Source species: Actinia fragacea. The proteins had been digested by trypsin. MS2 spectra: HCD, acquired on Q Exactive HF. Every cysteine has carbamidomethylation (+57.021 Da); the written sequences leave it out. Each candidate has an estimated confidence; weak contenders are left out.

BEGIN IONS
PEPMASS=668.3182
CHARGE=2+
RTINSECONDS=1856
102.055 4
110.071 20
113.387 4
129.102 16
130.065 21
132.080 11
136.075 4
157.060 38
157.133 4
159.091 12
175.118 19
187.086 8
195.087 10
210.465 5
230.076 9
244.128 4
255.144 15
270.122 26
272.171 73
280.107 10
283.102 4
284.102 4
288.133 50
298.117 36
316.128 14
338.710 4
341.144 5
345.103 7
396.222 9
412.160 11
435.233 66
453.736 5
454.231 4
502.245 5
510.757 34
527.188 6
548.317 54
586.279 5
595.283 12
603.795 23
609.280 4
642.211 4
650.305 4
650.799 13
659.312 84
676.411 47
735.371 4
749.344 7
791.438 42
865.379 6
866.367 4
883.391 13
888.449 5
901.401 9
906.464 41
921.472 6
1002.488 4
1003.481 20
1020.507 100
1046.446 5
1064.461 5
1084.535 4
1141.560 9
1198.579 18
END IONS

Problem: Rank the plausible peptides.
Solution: EWNDDKLYPR [0.99]

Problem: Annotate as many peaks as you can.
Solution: 102.06 is a1; 136.08 is Imm-Y; 159.09 is Imm-W; 175.12 is y1; 230.08 is int ND; 244.13 is int DK; 255.14 is y2-NH3; 272.17 is y2; 288.13 is a2; 298.12 is b2-H2O; 316.13 is b2; 338.71 is y5(2+); 345.10 is int NDD; 396.22 is y6(2+); 412.16 is b3-H2O; 435.23 is y3; 453.74 is y7(2+); 502.25 is y8-NH3(2+); 510.76 is y8(2+); 527.19 is b4-H2O; 548.32 is y4; 595.28 is y9-NH3(2+); 603.80 is y9(2+); 642.21 is b5-H2O; 659.31 is prec-H2O(2+); 676.41 is y5; 791.44 is y6; 883.39 is b7-H2O; 888.45 is y7-H2O; 901.40 is b7; 906.46 is y7; 1002.49 is y8-H2O; 1003.48 is y8-NH3; 1020.51 is y8; 1046.45 is b8-H2O; 1064.46 is b8

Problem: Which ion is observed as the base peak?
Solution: At m/z 1020.507: y8, corresponding to the last 8 residues (NDDKLYPR), charge 1+.

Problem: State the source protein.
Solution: Chitinase-3-like protein 1 (LOC116288313, A0A6P8H3L0, Actinia tenebrosa), residues 68 to 77; it is shared, with other genes numbering 1.

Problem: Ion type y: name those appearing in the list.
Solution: y1, y2, y3, y4, y5, y6, y7, y8 and y9.